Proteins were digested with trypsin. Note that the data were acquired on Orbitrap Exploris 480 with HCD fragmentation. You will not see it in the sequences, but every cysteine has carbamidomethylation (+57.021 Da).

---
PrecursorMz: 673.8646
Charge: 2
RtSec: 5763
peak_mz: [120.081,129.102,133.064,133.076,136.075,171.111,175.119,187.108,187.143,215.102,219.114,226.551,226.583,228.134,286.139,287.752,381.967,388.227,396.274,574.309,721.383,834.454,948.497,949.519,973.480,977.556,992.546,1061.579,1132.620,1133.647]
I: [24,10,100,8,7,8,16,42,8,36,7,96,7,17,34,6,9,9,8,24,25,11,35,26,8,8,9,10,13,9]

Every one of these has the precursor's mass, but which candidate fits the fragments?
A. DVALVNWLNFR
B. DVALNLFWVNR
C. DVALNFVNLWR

(B)

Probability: 99%
Peaks accounted for:
imm F: 120.081
internal VA: 171.111
y1: 175.119
a2: 187.108
b2: 215.102
internal LN: 228.134
b3: 286.139
y3: 388.227
y4: 574.309
y5: 721.383
y6: 834.454
y7: 948.497
y8: 1061.579
y9: 1132.620